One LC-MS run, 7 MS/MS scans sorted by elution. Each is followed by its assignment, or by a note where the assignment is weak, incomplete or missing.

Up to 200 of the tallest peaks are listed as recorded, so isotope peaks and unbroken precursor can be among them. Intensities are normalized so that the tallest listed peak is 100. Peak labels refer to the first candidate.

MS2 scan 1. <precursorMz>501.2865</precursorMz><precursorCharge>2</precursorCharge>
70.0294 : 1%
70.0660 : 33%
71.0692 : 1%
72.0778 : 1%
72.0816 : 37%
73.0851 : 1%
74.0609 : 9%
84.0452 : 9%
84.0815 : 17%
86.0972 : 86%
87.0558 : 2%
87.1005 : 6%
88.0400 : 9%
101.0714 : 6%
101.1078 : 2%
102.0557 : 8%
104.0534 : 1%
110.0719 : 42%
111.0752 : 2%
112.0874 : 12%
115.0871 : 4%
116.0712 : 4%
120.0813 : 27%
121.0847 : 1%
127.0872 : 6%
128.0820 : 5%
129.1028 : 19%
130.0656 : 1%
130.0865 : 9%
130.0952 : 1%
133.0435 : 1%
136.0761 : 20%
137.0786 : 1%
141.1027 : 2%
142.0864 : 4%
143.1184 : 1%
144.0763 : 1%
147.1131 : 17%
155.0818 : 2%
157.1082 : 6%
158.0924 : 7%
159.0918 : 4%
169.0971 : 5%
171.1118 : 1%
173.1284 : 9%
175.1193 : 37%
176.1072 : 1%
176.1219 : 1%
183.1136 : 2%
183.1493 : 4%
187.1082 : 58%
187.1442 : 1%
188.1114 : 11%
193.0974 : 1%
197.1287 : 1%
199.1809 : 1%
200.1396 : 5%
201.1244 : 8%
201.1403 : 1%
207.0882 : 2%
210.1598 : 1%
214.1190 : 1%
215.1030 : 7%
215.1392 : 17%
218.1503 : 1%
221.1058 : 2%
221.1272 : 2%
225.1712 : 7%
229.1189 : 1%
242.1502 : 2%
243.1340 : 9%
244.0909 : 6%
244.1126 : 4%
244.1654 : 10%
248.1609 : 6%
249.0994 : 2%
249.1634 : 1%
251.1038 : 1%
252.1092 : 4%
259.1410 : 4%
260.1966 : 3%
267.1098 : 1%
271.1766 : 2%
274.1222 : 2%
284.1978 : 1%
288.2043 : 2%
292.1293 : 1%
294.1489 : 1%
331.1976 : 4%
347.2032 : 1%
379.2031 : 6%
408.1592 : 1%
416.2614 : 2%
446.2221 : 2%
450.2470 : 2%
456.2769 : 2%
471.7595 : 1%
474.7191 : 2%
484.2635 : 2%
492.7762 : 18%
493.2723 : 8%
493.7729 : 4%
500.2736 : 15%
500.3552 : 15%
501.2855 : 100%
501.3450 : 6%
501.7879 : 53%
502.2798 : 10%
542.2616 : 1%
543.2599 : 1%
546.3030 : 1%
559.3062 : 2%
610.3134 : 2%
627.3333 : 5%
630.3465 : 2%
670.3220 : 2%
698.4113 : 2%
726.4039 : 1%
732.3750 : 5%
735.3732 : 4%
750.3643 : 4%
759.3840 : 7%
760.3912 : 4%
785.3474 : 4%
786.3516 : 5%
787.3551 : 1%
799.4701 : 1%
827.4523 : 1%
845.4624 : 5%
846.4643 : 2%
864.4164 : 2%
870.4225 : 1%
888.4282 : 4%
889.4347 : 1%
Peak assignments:
y(1) +R: 175.12
y(5): 546.30
y(6) +W: 732.38
y(7) +I: 845.46
b(3) +RIW: 456.28
b(5) +GN: 627.33
b(6) +V: 726.40
b(7) +T: 827.45
y(1)-H2O: 157.11
y(1)-NH3: 158.09
y(2)-NH3: 259.14
b(5)-NH3: 610.31
a(6): 698.41
p-NH3++: 492.78
p++: 501.29
immonium V: 72.08
immonium T: 74.06
immonium L/I: 86.10
immonium N: 87.06
immonium R-NH3: 112.09
immonium W: 159.09
immonium V iso1: 73.09
immonium L/I iso1: 87.10
y(1) iso1: 176.12
p++ iso1: 501.79
y(7) iso1: 846.46
Ranked matches:
#1 RIWGNVTR	0.99
Mods: none; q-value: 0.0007; Precursor neutral mass: 1000.558 Da

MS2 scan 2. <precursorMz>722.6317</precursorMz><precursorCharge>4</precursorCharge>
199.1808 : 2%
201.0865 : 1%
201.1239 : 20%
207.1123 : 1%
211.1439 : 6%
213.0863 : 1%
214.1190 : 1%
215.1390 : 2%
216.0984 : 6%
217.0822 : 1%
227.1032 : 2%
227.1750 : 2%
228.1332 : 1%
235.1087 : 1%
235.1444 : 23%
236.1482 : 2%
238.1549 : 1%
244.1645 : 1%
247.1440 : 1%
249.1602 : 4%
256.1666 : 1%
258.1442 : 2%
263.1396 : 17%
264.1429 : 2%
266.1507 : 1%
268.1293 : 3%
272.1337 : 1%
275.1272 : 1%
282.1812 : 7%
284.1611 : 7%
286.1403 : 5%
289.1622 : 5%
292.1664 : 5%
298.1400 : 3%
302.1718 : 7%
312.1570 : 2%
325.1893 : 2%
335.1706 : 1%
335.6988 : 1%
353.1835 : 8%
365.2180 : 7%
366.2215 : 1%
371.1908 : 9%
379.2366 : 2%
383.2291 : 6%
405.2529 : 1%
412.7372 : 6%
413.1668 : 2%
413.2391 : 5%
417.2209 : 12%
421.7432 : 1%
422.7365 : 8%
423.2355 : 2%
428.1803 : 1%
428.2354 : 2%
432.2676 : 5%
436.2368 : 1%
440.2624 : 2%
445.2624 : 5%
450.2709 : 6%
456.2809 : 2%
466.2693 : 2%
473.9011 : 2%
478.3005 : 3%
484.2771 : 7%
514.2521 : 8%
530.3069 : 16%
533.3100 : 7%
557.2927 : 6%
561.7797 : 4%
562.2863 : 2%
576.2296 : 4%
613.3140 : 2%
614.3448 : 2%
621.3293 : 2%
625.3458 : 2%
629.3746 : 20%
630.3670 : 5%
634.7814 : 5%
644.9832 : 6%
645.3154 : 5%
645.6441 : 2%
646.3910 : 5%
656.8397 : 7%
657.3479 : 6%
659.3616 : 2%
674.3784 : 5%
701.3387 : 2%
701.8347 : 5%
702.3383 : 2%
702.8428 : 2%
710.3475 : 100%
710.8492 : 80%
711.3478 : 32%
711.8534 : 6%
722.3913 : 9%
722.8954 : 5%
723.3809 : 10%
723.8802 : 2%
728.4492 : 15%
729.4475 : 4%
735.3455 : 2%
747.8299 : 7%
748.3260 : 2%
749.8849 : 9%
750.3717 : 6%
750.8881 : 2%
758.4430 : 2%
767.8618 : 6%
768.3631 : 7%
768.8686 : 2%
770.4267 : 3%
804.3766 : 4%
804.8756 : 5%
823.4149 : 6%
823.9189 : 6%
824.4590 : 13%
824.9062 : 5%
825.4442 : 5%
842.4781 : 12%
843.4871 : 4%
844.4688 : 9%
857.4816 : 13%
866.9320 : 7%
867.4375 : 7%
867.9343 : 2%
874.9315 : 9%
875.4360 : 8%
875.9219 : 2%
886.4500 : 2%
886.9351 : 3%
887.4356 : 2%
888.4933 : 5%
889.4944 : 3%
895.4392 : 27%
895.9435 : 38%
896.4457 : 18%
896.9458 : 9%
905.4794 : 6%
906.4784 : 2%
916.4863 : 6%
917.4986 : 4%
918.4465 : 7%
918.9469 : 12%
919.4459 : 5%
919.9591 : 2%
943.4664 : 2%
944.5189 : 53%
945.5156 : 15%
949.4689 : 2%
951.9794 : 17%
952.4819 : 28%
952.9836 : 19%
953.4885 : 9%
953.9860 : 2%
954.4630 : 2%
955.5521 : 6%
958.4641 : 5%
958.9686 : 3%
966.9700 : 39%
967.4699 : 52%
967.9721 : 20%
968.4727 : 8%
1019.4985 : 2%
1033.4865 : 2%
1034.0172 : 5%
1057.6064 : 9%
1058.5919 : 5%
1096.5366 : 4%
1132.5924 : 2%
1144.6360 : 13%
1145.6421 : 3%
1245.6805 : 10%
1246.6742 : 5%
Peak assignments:
y(3) +TRR: 432.27
y(7): 844.47
y(7)++: 422.74
y(9)++ +YD: 561.78
y(12)++ +PAE: 710.35
y(12)+++: 473.90
y(13)++ +D: 767.86
y(15)++ +TL: 874.93
y(16)++ +S: 918.45
y(17)++ +P: 966.97
y(17)+++: 644.98
b(2) +YK: 292.17
b(6)++: 335.70
b(8) +AT: 842.48
b(8)++: 421.74
y(12)-H2O++: 701.34
y(12)-NH3++: 701.83
y(17)-NH3++: 958.46
b(8)-NH3: 825.44
b(8)-H2O++: 412.74
int PAP: 266.15
int PST-H2O: 268.13
int APL: 282.18
int VSP: 284.16
int PST: 286.14
int PAE: 298.14
int STL: 302.17
int PAPL: 379.24
int PLAT: 383.23
int DPAE: 413.17
int PAPLA: 450.27
int PSTLD: 514.25
int PAEYD: 576.23
b(8)-H2O++ iso1: 413.24
y(7)++ iso1: 423.24
y(9)++ iso1: 562.29
y(17)+++ iso1: 645.32
y(17)+++ iso2: 645.64
y(12)-NH3++ iso1: 702.34
y(12)-NH3++ iso2: 702.84
y(12)++ iso1: 710.85
y(12)++ iso2: 711.35
y(12)++ iso3: 711.85
y(13)++ iso1: 768.36
y(13)++ iso2: 768.87
b(8) iso1: 843.49
y(15)++ iso1: 875.44
y(16)++ iso1: 918.95
y(16)++ iso2: 919.45
y(17)-NH3++ iso1: 958.97
y(17)++ iso1: 967.47
y(17)++ iso2: 967.97
y(17)++ iso3: 968.47
Ranked matches:
#1 YKPAPLATLPSTLDPAEYDVSPETRR	0.90
Mods: none; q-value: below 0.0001; Precursor neutral mass: 2886.498 Da

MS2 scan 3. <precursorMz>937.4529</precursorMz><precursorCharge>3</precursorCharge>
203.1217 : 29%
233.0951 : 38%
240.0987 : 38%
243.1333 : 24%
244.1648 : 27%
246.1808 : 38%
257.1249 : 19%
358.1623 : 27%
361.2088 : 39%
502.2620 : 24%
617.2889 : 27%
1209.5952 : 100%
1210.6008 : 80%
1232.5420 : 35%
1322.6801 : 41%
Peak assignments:
y(2) +VK: 246.18
y(3) +D: 361.21
y(10): 1209.60
y(11) +L: 1322.68
b(10): 1232.54
a(2): 233.10
int EI: 243.13
int QQ: 257.12
y(10) iso1: 1210.60
Ranked matches:
#1 EMAEIRDQMQQQLSDYEQLLDVK	0.60
Precursor neutral mass: 2809.337 Da

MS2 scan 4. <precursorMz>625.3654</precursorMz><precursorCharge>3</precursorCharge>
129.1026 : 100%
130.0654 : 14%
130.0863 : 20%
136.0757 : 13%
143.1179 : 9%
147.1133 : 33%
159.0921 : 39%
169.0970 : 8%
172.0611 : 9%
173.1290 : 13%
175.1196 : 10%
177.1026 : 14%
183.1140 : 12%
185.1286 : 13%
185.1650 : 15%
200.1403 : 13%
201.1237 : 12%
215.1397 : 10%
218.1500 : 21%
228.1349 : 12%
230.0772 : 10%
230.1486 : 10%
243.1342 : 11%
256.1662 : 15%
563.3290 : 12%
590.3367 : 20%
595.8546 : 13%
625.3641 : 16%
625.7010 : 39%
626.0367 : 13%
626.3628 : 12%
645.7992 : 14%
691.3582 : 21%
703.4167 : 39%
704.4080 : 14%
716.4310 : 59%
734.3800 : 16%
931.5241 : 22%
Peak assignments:
y(1) +K: 147.11
y(2) +A: 218.15
y(6): 716.43
b(6): 590.34
b(7) +L: 703.42
b(9) +LD: 931.52
y(1)-H2O: 129.10
y(1)-NH3: 130.09
y(2)-H2O: 200.14
y(2)-NH3: 201.12
b(2)-NH3: 169.10
p+++: 625.36
Ranked matches:
#1 KGFLSGLLDNIKQELAK	0.90
Mods: none; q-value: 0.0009; Precursor neutral mass: 1873.074 Da

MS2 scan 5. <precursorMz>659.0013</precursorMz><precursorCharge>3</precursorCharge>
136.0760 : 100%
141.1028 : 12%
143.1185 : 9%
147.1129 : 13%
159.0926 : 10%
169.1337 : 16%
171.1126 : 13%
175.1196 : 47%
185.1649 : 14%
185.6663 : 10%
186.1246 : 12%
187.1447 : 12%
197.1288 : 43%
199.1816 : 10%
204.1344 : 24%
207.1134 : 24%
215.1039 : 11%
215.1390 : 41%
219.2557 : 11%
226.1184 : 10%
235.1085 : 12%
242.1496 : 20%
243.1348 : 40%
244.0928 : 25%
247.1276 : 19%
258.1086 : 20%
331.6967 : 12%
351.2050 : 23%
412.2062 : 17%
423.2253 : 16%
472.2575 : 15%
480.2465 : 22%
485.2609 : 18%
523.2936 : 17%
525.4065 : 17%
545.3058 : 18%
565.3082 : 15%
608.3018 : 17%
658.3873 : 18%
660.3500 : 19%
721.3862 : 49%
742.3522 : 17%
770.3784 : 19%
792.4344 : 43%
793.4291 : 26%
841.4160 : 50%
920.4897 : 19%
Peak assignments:
y(1) +K: 147.11
y(2) +G: 204.13
y(3) +F: 351.21
y(4) +E: 480.25
y(5) +Q: 608.30
y(6) +L: 721.39
y(7) +A: 792.43
y(8) +Q: 920.49
b(2) +VP: 197.13
b(4) +PE: 423.23
b(7) +VM[Oxidation]T: 770.38
b(8) +A: 841.42
y(2)-H2O: 186.12
a(2): 169.13
Ranked matches:
#1 VPPEVM[Oxidation]TAVDQALQEFGK	0.99
Mods: oxidation on M6; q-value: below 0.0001; Precursor neutral mass: 1973.982 Da

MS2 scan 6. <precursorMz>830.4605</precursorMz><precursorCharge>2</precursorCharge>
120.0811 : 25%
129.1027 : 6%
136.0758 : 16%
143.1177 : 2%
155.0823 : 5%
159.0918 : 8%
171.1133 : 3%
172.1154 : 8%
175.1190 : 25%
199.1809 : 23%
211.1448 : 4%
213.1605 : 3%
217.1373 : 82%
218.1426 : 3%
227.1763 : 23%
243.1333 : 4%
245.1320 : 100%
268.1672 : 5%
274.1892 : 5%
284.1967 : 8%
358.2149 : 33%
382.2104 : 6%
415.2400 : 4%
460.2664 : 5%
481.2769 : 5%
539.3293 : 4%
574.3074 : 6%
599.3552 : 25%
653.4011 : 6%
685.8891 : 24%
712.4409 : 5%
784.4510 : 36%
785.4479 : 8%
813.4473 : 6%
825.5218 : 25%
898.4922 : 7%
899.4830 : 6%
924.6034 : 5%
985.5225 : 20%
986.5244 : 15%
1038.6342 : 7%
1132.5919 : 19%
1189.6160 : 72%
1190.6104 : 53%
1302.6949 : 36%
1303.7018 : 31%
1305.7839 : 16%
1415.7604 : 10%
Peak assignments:
y(1) +R: 175.12
y(2) +V: 274.19
y(3) +W: 460.27
y(4) +N: 574.31
y(6) +PI: 784.45
y(7) +N: 898.49
y(8) +S: 985.52
y(9) +F: 1132.59
y(10) +G: 1189.62
y(11) +L: 1302.69
y(12) +I: 1415.76
b(2) +MI: 245.13
b(3) +I: 358.21
a(2): 217.14
int LG-CO: 143.12
int LG: 171.11
int PI: 211.14
int ILG: 284.20
immonium F: 120.08
immonium W: 159.09
a(2) iso1: 218.14
y(6) iso1: 785.45
y(8) iso1: 986.52
y(10) iso1: 1190.61
y(11) iso1: 1303.70
Ranked matches:
#1 MIILGFSNPINWVR	0.99
Mods: none; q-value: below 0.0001; Precursor neutral mass: 1658.906 Da
Probably co-isolated: ILEPGLNVLIPVLDR/2 at m/z 831.01, with b(2) 227.18, y(5) 599.36, y(6) 712.44, y(7) 825.52, y(9) 1038.63, y(12) 1305.78

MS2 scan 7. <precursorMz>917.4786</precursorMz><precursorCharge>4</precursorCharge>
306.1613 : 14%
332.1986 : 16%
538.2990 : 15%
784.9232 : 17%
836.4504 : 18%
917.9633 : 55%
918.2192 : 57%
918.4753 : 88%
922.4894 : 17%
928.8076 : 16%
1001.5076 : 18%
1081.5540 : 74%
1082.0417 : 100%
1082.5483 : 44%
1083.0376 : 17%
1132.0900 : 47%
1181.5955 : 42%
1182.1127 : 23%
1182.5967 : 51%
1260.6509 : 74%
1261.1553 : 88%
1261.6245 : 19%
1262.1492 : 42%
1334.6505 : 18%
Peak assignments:
y(10)++: 538.30
y(14)++: 784.92
y(16)++ +FQ: 922.49
y(18)++ +SA: 1001.51
y(19)++ +C[Carbamidomethyl]: 1081.55
y(21)++ +TV: 1181.60
y(23)++ +GT: 1260.65
int ALF: 332.20
y(23)++ iso1: 1261.16
Ranked matches:
#1 GAVGSLALFALM[Oxidation]GTTVC[Carbamidomethyl]SAFQHLGWIRPGLGYGSR	0.60
Precursor neutral mass: 3665.885 Da

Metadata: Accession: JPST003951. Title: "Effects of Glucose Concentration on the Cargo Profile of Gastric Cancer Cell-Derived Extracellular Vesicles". The biological material was derived from Mus musculus. Sample details: strain: GAN-KP gastric cancer cells; material: extracellular vesicles from conditioned medium. For digestion, trypsin was used. Instrument for these spectra: Q Exactive.